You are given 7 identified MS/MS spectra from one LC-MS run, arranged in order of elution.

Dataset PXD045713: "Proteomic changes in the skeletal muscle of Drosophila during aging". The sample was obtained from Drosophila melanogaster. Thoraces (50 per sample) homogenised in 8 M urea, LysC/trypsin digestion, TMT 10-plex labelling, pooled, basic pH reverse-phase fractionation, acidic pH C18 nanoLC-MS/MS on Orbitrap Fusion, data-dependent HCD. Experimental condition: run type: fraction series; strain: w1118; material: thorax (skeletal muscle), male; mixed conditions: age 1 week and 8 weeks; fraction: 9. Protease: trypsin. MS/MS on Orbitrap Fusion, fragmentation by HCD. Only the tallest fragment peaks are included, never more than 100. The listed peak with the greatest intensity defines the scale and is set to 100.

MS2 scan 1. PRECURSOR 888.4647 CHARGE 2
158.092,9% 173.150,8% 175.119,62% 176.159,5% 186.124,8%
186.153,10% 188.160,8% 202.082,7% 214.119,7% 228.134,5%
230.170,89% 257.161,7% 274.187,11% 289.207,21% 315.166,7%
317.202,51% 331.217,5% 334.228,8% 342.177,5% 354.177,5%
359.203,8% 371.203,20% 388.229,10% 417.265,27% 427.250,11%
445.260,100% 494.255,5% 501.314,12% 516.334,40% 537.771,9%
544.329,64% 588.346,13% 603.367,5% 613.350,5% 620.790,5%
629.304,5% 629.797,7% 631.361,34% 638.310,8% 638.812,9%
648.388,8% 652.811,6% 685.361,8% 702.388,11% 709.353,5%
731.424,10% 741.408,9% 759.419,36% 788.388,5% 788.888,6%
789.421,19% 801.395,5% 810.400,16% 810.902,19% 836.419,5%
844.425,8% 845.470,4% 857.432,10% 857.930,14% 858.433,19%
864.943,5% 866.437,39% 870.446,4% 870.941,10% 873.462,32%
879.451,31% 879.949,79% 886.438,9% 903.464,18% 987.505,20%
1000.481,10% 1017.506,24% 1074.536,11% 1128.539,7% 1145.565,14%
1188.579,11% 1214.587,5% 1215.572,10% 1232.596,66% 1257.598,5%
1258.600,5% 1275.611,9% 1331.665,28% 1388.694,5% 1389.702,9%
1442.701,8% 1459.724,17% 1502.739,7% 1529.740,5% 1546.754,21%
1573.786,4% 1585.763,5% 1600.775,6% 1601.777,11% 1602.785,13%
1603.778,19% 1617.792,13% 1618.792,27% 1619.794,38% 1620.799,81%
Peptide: (tmt)-SQVSQNNSNSLNVR
Assignment confidence: 99%
Explained intensity: 68%
Bonds covered: 13 of 13
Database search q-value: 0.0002
Protein's organism: Drosophila melanogaster
Annotation: y1-NH3 158.092; y1 175.119; NV-CO internal 186.124; NS internal 202.082; NV internal 214.119; QV internal 228.134; cleaved tag 230.170; y2-NH3 257.161; y2 274.187; a1 289.207; QVS internal 315.166; b1 317.202; y3-NH3 371.203; y3 388.229; a2 417.265; b2-H2O 427.250; b2 445.260; y4 501.314; a3 516.334; b3 544.329; y5 588.346; a4 603.367; b4-H2O 613.350; b4 631.361; y6-NH3 685.361; y6 702.388; a5 731.424; b5-H2O 741.408; b5 759.419; y7 789.421; a6 845.470; b6 873.462; prec-H2O^2 879.451; prec-NH3^2 879.949; y8-NH3 886.438; y8 903.464; b7 987.505; y9-NH3 1000.481; y9 1017.506; b8 1074.536; y10-NH3 1128.539; y10 1145.565; b9 1188.579; y11-H2O 1214.587; y11-NH3 1215.572; y11 1232.596; b10-H2O 1257.598; b10-H2O+i 1258.600; b10 1275.611; y12 1331.665; b11 1388.694; y13-NH3 1442.701; y13 1459.724; b12 1502.739

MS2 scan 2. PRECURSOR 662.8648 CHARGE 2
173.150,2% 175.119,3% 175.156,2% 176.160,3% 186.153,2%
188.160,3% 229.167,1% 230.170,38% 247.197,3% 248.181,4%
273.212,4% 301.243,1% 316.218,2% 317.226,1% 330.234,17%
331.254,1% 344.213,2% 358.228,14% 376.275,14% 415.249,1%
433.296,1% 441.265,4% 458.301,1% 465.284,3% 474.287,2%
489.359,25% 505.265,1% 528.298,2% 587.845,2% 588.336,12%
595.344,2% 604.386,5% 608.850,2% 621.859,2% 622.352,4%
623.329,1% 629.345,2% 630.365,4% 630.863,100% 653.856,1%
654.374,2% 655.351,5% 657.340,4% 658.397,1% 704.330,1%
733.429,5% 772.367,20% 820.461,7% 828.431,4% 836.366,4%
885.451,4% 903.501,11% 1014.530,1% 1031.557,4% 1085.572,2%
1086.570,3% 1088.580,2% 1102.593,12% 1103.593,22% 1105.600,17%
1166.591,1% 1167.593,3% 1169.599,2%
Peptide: (tmt)-QM(ox)SEDLK(tmt)
Assignment confidence: 99%
Explained intensity: 64%
Bonds covered: 6 of 6
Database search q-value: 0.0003
Protein's organism: Drosophila melanogaster
Annotation: cleaved tag 230.170; a1 330.234; b1 358.228; y1 376.275; b2-CH4SO 441.265; y2 489.359; b2 505.265; b3-CH4SO 528.298; y3 604.386; prec-CH4SO^2 630.863; prec-H2O^2 653.856; b4-CH4SO 657.340; y4 733.429; b5-CH4SO 772.367; y5 820.461; b5 836.366; b6-CH4SO 885.451; y6-CH4SO 903.501

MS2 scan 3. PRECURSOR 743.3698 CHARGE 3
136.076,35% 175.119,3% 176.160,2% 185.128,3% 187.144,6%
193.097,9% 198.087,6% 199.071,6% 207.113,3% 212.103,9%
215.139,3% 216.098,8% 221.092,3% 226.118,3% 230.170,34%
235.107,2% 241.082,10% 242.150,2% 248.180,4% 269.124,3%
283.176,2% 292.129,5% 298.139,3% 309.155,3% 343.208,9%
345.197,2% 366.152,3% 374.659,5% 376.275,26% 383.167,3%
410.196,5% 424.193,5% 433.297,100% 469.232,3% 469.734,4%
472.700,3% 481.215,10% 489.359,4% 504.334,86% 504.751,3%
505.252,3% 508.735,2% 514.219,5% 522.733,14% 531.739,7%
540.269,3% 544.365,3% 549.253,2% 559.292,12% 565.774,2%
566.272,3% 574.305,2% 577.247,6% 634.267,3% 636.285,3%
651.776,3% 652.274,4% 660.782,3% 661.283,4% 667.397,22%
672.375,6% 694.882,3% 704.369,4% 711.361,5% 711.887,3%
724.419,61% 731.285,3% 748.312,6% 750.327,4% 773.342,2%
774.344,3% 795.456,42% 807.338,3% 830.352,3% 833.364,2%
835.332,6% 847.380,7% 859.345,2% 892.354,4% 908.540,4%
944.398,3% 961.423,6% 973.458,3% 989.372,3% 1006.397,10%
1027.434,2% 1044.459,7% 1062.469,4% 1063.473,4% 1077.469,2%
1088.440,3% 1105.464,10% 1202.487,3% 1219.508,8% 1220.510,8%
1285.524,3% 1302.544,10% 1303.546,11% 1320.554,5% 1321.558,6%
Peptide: (ac)-SEPNGNGHGNVNTLAGYAGK(tmt)
Assignment confidence: 99%
Explained intensity: 72%
Bonds covered: 12 of 19
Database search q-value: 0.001
Annotation: imm Y 136.076; LA internal 185.128; TL-CO internal 187.144; GY-CO internal 193.097; NT-H2O internal 198.087; YA-CO internal 207.113; PN internal 212.103; TL internal 215.139; NT internal 216.098; GY internal 221.092; cleaved tag 230.170; YA internal 235.107; b2-H2O 241.082; LAG internal 242.150; PNG internal 269.124; AGY internal 292.129; GNGH internal 366.152; y1 376.275; PNGN internal 383.167; y2 433.297; y3 504.334; PNGNGH internal 577.247; b13-H2O^2 651.776; b13-NH3^2 652.274; b13^2 660.782; b13^2+i 661.283; y4 667.397; y5 724.419; y6 795.456; a8 807.338; b8 835.332; b9 892.354; y7 908.540; b10-NH3 989.372; b10 1006.397; a11 1077.469; b11-NH3 1088.440; b11 1105.464; b12-NH3 1202.487; b12 1219.508; b12+i 1220.510; b13-H2O 1302.544; b13-H2O+i 1303.546; b13 1320.554; b13+i 1321.558

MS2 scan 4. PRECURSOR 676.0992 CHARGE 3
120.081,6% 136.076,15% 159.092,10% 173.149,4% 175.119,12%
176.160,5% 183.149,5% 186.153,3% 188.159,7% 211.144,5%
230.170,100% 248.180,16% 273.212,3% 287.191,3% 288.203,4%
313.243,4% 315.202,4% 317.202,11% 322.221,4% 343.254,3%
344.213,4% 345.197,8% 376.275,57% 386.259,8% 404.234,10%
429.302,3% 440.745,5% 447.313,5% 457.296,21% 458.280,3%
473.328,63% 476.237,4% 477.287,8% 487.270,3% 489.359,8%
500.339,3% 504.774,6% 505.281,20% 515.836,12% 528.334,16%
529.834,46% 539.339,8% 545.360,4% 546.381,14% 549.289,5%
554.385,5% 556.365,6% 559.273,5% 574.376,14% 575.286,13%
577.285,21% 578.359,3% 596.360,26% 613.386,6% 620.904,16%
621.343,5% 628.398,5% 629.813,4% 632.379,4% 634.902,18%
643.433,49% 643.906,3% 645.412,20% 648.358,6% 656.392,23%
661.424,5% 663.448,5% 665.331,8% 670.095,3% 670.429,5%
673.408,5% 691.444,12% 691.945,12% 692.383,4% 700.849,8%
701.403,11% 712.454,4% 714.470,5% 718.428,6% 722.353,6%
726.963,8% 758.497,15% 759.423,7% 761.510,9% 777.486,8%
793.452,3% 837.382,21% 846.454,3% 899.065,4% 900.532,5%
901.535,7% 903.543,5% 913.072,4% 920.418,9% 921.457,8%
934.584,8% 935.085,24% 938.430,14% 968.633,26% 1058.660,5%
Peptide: (tmt)-SSTPVK(tmt)PILATPK(tmt)
Assignment confidence: 99%
Explained intensity: 46%
Bonds covered: 11 of 12
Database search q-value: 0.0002
Annotation: cleaved tag 230.170; b1 317.202; y1 376.275; b2 404.234; y2 473.328; a3 477.287; b3-H2O 487.270; b3 505.281; b6^2 529.834; PVK(tmt) internal 554.385; y3-H2O 556.365; y3 574.376; b7^2 578.359; b8^2 634.902; y4 645.412; y8^2 663.448; prec-H2O^3 670.095; prec-NH3^3 670.429; a5 673.408; b9^2 691.444; b9^2+i 691.945; b5 701.403; b10^2 726.963; y5 758.497; y10^2 761.510; b11^2 777.486; y7 968.633; b6 1058.660

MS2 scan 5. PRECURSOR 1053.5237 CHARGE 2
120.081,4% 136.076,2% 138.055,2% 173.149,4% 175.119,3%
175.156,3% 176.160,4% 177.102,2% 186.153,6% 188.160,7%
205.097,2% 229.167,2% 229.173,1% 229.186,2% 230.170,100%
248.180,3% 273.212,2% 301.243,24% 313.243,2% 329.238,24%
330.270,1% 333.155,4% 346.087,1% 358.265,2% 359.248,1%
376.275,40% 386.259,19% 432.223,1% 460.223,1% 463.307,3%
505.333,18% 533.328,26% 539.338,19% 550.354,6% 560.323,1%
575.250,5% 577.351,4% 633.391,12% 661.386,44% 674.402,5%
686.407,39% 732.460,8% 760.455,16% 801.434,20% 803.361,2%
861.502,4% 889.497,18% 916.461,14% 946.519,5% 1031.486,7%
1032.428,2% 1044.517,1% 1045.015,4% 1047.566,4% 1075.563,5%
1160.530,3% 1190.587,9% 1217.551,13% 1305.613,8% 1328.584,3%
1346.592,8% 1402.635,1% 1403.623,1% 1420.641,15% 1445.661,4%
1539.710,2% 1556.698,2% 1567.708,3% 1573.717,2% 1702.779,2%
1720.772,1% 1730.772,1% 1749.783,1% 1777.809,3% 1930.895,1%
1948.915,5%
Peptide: (tmt)-VGFQVEGEDDDFYK(tmt)
Assignment confidence: 99%
Explained intensity: 87%
Bonds covered: 13 of 13
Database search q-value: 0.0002
Annotation: imm F 120.081; imm Y 136.076; GF-CO internal 177.102; GF internal 205.097; cleaved tag 230.170; a1 301.243; b1 329.238; GFQ internal 333.155; DDD internal 346.087; a2 358.265; y1-NH3 359.248; y1 376.275; b2 386.259; GFQV internal 432.223; a3 505.333; b3 533.328; y2 539.338; a4 633.391; b4 661.386; y3 686.407; a5 732.460; b5 760.455; y4 801.434; a6 861.502; b6 889.497; y5 916.461; b7 946.519; y6 1031.486; prec-H2O^2 1044.517; prec-NH3^2 1045.015; a8 1047.566; b8 1075.563; y7 1160.530; b9 1190.587; y8 1217.551; b10 1305.613; y9-H2O 1328.584; y9 1346.592; b11-H2O 1402.635; b11-NH3 1403.623; b11 1420.641; y10 1445.661; a12 1539.710; y11-NH3 1556.698; b12 1567.708; y11 1573.717; y12-H2O 1702.779; b13 1730.772; y13 1777.809

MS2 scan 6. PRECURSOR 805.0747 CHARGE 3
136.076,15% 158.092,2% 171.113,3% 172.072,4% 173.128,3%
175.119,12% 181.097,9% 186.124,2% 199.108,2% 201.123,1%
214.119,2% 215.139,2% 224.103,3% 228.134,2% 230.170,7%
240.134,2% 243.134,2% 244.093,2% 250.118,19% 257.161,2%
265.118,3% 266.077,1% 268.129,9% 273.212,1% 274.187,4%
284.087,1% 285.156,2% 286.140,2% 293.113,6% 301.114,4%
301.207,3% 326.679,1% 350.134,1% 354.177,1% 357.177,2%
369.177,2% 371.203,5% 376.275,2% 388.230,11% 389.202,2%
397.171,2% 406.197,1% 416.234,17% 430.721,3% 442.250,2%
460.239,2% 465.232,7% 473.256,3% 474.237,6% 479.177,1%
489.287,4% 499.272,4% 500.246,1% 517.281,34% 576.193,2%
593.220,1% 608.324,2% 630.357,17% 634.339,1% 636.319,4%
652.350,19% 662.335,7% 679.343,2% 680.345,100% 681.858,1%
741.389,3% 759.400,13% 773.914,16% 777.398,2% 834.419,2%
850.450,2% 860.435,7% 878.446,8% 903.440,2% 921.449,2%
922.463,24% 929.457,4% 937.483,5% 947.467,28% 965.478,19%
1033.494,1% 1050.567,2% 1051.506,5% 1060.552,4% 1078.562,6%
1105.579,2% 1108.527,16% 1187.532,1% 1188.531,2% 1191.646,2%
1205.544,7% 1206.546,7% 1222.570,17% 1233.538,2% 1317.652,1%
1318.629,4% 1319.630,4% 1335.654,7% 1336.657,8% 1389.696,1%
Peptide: (tmt)-ADTYPTSILNGEYEIENVR
Assignment confidence: 99%
Explained intensity: 83%
Bonds covered: 17 of 18
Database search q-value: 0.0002
Protein's organism: Drosophila melanogaster
Annotation: imm Y 136.076; y1-NH3 158.092; PT-CO internal 171.113; NG internal 172.072; SI-CO internal 173.128; y1 175.119; PT-H2O internal 181.097; NV-CO internal 186.124; PT internal 199.108; SI internal 201.123; NV internal 214.119; EI-CO internal 215.139; LN internal 228.134; cleaved tag 230.170; EI internal 243.134; EN internal 244.093; y2-NH3 257.161; TY internal 265.118; PTS-H2O internal 268.129; a1 273.212; y2 274.187; LNG internal 285.156; PTS internal 286.140; EY internal 293.113; NGE internal 301.114; b1 301.207; GEY internal 350.134; IEN internal 357.177; y3-NH3 371.203; y3 388.230; YEI internal 406.197; b2 416.234; GEYE internal 479.177; a3 489.287; b3-H2O 499.272; y4-NH3 500.246; b3 517.281; y5 630.357; a4 652.350; b4-H2O 662.335; b4 680.345; y6-H2O 741.389; y6 759.400; b5 777.398; a6 850.450; b6-H2O 860.435; b6 878.446; y7 922.463; a7 937.483; b7-H2O 947.467; b7 965.478; y8-H2O 1033.494; a8 1050.567; y8 1051.506; b8-H2O 1060.552; b8 1078.562; y9 1108.527; b9 1191.646; y10-NH3 1205.544; y10-NH3+i 1206.546; y10 1222.570; y11-H2O 1317.652; y11-NH3 1318.629; y11-NH3+i 1319.630; y11 1335.654; y11+i 1336.657

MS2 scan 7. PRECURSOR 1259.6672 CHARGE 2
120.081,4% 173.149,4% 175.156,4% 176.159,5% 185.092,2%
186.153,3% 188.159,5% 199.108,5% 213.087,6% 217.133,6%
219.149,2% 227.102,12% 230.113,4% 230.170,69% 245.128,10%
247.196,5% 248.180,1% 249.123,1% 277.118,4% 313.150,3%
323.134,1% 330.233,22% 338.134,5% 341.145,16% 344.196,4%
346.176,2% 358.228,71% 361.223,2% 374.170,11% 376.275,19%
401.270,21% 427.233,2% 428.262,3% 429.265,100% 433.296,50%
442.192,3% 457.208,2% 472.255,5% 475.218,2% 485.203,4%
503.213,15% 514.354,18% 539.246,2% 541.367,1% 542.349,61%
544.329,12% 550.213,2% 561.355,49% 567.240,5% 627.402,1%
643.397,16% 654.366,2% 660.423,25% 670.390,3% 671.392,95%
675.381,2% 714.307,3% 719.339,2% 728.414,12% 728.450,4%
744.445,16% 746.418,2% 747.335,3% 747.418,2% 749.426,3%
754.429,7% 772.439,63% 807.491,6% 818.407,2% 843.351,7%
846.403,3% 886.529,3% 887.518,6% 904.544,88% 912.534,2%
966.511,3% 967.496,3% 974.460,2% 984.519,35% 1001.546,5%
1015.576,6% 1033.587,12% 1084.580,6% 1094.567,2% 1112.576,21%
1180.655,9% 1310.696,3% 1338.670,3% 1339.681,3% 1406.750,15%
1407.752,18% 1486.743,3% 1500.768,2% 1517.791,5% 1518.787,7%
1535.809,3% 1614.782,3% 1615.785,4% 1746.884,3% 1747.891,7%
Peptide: (tmt)-QAIETPDQPEFEPFVQGK(tmt)
Assignment confidence: 99%
Explained intensity: 89%
Bonds covered: 15 of 17
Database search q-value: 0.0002
Annotation: imm F 120.081; PD-CO internal 185.092; TP internal 199.108; PD internal 213.087; PF-CO internal 217.133; PE internal 227.102; cleaved tag 230.170; PF internal 245.128; EF-CO internal 249.123; EF internal 277.118; a1 330.233; PDQ internal 341.145; PFV internal 344.196; b1 358.228; PEF internal 374.170; y1 376.275; a2 401.270; b2 429.265; y2 433.296; TPDQ internal 442.192; PFVQ internal 472.255; PEFE internal 503.213; a3 514.354; b3 542.349; y3-NH3 544.329; y3 561.355; PDQPE internal 567.240; y4-NH3 643.397; b4-NH3 654.366; y4 660.423; b4 671.392; PDQPEF internal 714.307; a5 744.445; PEFEPF internal 747.335; b5-H2O 754.429; b5 772.439; y5 807.491; y6-NH3 887.518; y6 904.544; b7-H2O 966.511; b7-NH3 967.496; b7 984.519; y7-H2O 1015.576; y7 1033.587; a8 1084.580; b8-H2O 1094.567; b8 1112.576; y8 1180.655; b10 1338.670; b10+i 1339.681; y10 1406.750; y10+i 1407.752; y11-NH3 1517.791; y11-NH3+i 1518.787; b12 1614.782; b12+i 1615.785; y13 1746.884